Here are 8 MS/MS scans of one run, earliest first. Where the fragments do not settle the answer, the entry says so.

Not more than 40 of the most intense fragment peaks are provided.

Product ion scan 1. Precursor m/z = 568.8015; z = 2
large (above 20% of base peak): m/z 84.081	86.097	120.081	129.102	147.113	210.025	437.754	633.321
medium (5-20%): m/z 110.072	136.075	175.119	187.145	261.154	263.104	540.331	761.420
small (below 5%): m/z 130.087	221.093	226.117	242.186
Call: FDLKGESVNK
Estimated probability: 95%
PTMs: none | Precursor mass error: +1.0 ppm | Protein match: Fatty acid oxidation complex subunit alpha (fadB, Q88L02) | Location: 22-31 | Taxon: Pseudomonas putida
Peak identities: y(1)-H2O = 129.102 | imm. L/I = 86.097 | y(6) = 633.321 | imm. K-NH3 = 84.081 | y(8)++ = 437.754 | imm. F = 120.081 | y(1) = 147.113 | y(7) = 761.420 | b(2) = 263.104 | y(2) = 261.154 | y(1)-NH3 = 130.087 | internal LK = 242.186

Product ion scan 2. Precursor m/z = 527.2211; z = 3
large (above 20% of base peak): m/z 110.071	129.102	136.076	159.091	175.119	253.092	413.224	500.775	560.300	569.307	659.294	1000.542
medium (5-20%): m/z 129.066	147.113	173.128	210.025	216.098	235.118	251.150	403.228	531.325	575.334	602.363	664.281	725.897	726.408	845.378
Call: DHMVDHWMDHTR
Estimated probability: 85%
PTMs: none | Precursor mass error: -2.6 ppm | Protein match: Alpha-1,4 glucan phosphorylase (glgP, Q88CY8) | Location: 49-60 | Taxon: Pseudomonas putida
Peak identities: imm. H = 110.071 | imm. W = 159.091 | b(2) = 253.092 | y(1) = 175.119 | y(5) = 659.294 | y(3) = 413.224 | y(6) = 845.378 | y(10)++ = 664.281

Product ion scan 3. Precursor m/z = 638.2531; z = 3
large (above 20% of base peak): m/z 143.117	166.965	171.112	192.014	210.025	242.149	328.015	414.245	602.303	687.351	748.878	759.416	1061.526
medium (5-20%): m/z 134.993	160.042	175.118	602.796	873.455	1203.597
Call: unidentified

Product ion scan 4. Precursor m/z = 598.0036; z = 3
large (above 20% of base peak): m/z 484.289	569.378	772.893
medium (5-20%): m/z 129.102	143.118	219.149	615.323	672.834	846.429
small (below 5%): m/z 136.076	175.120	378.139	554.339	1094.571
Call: unidentified

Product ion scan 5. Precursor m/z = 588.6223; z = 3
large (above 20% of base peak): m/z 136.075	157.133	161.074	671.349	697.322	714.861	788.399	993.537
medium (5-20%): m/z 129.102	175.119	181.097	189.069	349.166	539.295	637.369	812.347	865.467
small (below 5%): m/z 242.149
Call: GMFSYTGFSVEQVRR
Estimated probability: 90%
PTMs: none | Precursor mass error: -0.6 ppm | Protein match: Aminotransferase (amaC, Q88GX7) | Location: 347-361 | Taxon: Pseudomonas putida
Peak identities: y(12)++ = 714.861 | y(13)++ = 788.399 | imm. Y = 136.075 | y(11)++ = 671.349 | a(2) = 161.074 | y(9)++ = 539.295 | y(1) = 175.119 | b(2) = 189.069

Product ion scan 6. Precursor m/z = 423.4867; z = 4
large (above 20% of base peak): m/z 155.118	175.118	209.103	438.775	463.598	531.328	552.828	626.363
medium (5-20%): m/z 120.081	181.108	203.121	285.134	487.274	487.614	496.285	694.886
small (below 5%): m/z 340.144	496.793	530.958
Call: no peptide assigned

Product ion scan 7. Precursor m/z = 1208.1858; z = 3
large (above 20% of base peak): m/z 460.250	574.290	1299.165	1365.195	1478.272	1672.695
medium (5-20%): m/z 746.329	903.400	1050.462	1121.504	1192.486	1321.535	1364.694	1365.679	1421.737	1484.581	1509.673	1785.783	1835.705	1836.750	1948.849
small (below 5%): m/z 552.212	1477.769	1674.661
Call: no reliable match

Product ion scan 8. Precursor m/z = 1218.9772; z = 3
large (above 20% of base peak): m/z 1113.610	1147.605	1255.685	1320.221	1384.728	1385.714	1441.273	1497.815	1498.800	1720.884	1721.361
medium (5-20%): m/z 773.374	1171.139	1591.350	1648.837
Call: not identified

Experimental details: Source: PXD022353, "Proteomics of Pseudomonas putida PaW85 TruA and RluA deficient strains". In terms of species, the sample is from Pseudomonas putida KT2440. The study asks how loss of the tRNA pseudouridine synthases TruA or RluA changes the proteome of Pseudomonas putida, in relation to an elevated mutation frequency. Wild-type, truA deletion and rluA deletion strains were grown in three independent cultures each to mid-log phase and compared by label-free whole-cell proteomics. Sample details: strain: PaW85 (KT2440 isogenic); material: whole cells; genotype: rluA deletion; medium: M9 glucose + casamino acids; time: mid-log phase. Protease used: trypsin. The mass spectrometer was LTQ Orbitrap XL.